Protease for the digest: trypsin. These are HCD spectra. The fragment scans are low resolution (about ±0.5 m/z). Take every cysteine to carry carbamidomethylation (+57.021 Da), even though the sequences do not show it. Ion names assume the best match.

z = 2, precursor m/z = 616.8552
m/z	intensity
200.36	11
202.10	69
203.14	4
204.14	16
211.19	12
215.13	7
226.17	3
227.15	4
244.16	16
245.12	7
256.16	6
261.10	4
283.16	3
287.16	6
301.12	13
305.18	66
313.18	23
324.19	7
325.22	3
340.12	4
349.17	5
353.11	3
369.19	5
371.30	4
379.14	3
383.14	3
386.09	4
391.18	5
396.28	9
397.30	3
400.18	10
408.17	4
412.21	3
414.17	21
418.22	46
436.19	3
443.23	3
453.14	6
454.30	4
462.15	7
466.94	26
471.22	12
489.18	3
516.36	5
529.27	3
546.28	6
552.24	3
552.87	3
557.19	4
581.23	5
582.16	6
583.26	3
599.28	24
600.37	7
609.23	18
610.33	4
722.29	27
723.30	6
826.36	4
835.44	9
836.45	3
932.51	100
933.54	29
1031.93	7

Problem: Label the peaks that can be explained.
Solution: 932.51 -> y8 | 202.10 -> b2 | 305.18 -> y5(2+) | 418.22 -> y7(2+) | 933.54 -> y8 13C | 722.29 -> y6 | 466.94 -> y8(2+) | 609.23 -> y5 | 244.16 -> y2-18 | 301.12 -> b3 | 835.44 -> y7 | 462.15 -> y4 | 723.30 -> y6 13C | 349.17 -> y3 | 610.33 -> y5 13C | 283.16 -> b3-18 | 836.45 -> y7 13C

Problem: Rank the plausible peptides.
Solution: SNVPILFLSSR (0.99)

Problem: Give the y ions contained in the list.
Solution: y3, y4, y5, y6, y7 and y8.

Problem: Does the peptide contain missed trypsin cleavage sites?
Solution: None were missed.